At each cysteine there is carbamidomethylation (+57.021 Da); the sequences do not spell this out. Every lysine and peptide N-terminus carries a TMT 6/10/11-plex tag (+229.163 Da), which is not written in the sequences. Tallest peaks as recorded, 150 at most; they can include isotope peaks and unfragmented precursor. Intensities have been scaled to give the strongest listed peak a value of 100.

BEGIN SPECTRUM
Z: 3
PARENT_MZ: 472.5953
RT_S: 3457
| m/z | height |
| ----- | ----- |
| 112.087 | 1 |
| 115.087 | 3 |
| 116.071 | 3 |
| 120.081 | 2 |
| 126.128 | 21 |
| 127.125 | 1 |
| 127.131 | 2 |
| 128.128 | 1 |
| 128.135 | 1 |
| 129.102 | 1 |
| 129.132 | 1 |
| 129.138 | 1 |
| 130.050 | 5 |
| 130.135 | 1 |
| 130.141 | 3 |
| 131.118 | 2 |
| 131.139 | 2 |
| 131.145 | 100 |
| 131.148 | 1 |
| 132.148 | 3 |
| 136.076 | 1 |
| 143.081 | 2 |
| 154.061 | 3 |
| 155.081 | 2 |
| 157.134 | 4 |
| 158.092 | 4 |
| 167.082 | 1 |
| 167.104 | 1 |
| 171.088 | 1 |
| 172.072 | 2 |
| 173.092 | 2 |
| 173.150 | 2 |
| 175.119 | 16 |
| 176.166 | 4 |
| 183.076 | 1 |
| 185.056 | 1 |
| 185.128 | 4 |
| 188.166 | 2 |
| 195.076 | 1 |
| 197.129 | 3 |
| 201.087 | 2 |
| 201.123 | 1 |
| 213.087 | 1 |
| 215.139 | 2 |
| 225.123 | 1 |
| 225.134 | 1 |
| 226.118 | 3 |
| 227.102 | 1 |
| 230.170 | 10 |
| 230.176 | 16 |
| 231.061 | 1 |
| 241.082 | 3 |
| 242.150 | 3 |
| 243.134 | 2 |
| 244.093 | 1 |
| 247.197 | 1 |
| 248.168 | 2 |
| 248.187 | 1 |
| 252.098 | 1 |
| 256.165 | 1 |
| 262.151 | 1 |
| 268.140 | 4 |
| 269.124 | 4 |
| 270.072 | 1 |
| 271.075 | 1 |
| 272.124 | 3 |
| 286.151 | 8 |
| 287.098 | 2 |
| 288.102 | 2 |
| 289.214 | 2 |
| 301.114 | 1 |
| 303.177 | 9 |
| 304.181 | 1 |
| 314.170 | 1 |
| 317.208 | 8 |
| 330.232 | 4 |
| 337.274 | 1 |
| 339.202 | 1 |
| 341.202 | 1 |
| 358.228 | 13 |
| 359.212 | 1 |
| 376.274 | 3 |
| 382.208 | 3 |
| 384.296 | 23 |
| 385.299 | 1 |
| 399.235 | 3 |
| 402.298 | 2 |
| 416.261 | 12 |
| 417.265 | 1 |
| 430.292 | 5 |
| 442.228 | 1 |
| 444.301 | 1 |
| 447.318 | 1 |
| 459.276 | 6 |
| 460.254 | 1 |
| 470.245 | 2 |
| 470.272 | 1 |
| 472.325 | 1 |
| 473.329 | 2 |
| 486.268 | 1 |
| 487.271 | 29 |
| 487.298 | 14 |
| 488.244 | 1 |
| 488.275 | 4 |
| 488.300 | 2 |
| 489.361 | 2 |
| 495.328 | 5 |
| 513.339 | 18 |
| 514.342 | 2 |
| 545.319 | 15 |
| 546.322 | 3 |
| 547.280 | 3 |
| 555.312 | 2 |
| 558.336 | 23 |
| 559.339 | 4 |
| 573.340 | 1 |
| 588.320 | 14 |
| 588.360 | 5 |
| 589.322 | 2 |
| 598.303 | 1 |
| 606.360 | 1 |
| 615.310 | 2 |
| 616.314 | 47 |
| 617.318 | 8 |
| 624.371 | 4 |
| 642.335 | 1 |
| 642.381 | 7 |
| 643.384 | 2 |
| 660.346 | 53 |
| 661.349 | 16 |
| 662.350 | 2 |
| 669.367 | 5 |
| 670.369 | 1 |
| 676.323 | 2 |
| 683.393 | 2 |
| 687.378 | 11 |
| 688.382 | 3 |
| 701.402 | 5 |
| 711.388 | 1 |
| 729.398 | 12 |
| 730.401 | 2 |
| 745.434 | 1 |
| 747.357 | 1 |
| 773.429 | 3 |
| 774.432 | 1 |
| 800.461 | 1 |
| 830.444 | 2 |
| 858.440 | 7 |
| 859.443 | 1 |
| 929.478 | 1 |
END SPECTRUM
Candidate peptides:
1. QEELEAALQR (99%)
Mods: only the fixed ones
Elemental formula: C57[13C]4H103N16[15N]O21
Matched intensity: 60%
Species: Homo sapiens
Annotated peaks:
ion	m/z
Imm-R-NH3	112.087
internal-AA-CO	115.087
reporter ion	126.128
reporter ion	127.125
reporter ion	127.131
reporter ion	128.128
reporter ion	128.135
reporter ion	129.132
reporter ion	129.138
reporter ion	130.135
reporter ion	130.141
reporter ion	131.139
reporter ion	131.145
reporter ion	131.148
reporter ion M+1	132.148
internal-AA	143.081
internal-AL-CO	157.134
y1-NH3	158.092
internal-EA-CO	173.092
y1	175.119
internal-EA-H2O	183.076
internal-AL	185.128
internal-EA	201.087
internal-EL-CO	215.139
internal-EL-H2O	225.123
whole tag	230.170
internal-LQ	242.150
internal-EL	243.134
internal-AAL	256.165
internal-EAA	272.124
y2-NH3	286.151
y2	303.177
y2 M+1	304.181
internal-LEA	314.170
a1	330.232
b1	358.228
y3-NH3	399.235
y3	416.261
y3 M+1	417.265
a2	459.276
b2-NH3	470.245
y4-NH3	470.272
b2	487.271
y4	487.298
b2 M+1	488.275
y4 M+1	488.300
y5	558.336
y5 M+1	559.339
a3	588.320
a3 M+1	589.322
b3-H2O	598.303
b3	616.314
b3 M+1	617.318
y6-H2O	669.367
y6-H2O M+1	670.369
y6	687.378
y6 M+1	688.382
a4	701.402
b4-H2O	711.388
b4	729.398
b4 M+1	730.401
y7	800.461
a5	830.444
b5	858.440
b5 M+1	859.443
b6	929.478

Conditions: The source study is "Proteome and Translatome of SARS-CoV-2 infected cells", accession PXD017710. Sample species: Homo sapiens. Sample conditions: run type: fraction series; material: cells; fraction: 1. The protease here was trypsin. Note that the data were acquired on Q Exactive HF with HCD fragmentation.